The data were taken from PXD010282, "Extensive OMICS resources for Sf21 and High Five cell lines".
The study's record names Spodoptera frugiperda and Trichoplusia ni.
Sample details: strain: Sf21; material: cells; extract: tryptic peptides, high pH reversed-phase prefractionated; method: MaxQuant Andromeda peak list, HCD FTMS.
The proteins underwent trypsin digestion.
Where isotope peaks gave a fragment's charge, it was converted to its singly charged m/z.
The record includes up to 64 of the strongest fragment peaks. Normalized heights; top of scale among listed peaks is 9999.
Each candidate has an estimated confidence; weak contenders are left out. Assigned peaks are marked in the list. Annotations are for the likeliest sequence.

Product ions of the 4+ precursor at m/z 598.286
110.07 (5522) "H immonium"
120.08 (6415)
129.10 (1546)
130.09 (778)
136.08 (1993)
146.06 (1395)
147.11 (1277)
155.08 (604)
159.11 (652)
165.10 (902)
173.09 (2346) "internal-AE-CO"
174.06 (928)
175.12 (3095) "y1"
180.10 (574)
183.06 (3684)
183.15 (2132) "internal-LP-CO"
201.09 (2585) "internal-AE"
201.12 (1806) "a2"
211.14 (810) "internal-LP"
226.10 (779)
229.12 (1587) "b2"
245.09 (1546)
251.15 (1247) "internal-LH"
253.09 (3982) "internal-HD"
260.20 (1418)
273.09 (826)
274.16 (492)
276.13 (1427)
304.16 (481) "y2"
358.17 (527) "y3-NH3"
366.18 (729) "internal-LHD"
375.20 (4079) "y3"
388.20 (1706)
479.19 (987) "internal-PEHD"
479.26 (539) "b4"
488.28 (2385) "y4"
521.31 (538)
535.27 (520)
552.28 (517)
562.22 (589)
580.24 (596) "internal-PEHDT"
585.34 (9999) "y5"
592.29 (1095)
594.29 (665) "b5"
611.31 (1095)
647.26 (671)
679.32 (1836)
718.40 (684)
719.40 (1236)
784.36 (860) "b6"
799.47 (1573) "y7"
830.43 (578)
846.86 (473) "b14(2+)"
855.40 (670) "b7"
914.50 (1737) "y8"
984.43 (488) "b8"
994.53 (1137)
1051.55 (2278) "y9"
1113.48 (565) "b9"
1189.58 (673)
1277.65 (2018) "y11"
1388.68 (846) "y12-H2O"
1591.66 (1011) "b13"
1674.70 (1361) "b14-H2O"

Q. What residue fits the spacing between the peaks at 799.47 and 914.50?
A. The separation is 115.03, consistent with aspartate (D) at residue mass 115.03.

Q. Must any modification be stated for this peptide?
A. Yes, list oxidation to kynurenine on W6.

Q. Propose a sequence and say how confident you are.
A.
* VELHDW(+3.99)AEEPEHDTLPIAER, fairly high, 90%

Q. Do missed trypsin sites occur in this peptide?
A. Count: 0.